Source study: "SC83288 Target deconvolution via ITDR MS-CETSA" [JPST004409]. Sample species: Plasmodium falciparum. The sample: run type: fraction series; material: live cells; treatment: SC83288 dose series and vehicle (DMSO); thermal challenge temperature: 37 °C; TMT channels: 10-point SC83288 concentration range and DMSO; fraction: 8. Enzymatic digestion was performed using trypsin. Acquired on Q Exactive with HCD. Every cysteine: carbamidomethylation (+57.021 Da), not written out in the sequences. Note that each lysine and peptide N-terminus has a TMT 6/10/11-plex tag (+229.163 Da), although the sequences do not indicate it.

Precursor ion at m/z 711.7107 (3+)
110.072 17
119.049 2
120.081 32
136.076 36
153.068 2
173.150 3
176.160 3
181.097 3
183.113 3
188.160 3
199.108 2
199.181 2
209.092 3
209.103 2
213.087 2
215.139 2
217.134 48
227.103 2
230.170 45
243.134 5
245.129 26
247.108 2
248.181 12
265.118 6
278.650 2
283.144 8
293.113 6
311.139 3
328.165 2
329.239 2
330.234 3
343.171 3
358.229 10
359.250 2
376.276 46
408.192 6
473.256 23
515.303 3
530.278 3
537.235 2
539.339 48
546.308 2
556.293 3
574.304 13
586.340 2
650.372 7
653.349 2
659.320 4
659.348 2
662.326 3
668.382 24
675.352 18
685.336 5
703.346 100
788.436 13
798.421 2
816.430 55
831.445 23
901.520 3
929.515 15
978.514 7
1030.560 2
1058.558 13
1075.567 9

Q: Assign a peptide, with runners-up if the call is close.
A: QDTEIIEPFYEYK 99%

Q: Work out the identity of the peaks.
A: 376.276 y1, 539.339 y2, 668.382 y3, 831.445 y4, 978.514 y5, 1075.567 y6, 659.348 y8++, 358.229 b1, 473.256 b2, 574.304 b3, 703.346 b4, 816.430 b5, 929.515 b6, 1058.558 b7, 359.250 y1-NH3, 650.372 y3-H2O, 556.293 b3-H2O, 685.336 b4-H2O, 798.421 b5-H2O, 330.234 a1, 546.308 a3, 675.352 a4, 788.436 a5, 901.520 a6, 1030.560 a7, 199.108 int(EP-CO), 209.092 int(EP-H2O), 215.139 int(EI-CO), 217.134 int(PF-CO), 227.103 int(EP), 243.134 int(EI), 245.129 int(PF), 265.118 int(YE-CO), 283.144 int(FY-CO), 293.113 int(YE), 311.139 int(FY), 408.192 int(PFY), 537.235 int(EPFY), 120.081 imm(F), 136.076 imm(Y), 230.170 intact tag

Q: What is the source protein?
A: Uncharacterized protein (PF3D7_0704300, A0A143ZVW7), residues 1634 to 1646.

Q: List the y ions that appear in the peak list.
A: y1, y2, y3, y4, y5, y6 and y8.

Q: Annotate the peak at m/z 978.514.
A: The ion y5 accounts for m/z 978.514: the last 5 residues (FYEYK), charge 1+.